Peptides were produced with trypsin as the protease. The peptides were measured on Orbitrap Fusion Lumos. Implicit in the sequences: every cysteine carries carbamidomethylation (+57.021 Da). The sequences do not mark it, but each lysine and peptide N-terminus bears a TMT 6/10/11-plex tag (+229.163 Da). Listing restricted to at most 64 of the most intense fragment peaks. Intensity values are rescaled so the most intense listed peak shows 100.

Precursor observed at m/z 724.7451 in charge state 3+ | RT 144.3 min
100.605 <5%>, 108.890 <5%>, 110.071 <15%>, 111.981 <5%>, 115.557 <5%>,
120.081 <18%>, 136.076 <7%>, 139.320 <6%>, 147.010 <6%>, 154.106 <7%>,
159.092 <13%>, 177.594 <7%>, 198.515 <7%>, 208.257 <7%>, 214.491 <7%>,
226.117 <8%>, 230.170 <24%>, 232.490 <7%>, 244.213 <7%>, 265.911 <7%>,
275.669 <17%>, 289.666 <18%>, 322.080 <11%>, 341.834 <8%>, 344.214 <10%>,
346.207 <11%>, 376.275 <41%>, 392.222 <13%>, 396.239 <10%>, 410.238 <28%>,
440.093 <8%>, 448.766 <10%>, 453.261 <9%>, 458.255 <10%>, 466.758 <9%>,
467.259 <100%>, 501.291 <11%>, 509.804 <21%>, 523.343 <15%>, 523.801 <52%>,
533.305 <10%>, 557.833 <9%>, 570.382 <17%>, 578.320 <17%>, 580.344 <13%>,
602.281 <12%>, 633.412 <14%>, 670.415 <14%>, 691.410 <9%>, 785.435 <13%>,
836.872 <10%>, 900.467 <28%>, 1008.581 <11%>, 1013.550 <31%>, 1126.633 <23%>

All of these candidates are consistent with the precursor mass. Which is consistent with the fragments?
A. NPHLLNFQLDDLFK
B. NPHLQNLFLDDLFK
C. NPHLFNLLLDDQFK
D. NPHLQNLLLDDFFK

Answer: D
Matched b and y ions stand at 8 for A, 11 for B, 8 for C and 16 for D.

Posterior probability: 99%
Annotation: 376.28 y_1, 523.34 y_2, 670.42 y_3, 785.44 y_4, 900.47 y_5, 1013.55 y_6, 1126.63 y_7, 344.21 b_1, 578.32 b_3, 289.67 b_3²⁺, 691.41 b_4, 346.21 b_4²⁺, 410.24 b_5²⁺, 467.26 b_6²⁺, 523.80 b_7²⁺, 580.34 b_8²⁺, 458.26 b_6-H2O²⁺, 110.07 imm(H), 120.08 imm(F), 230.17 whole tag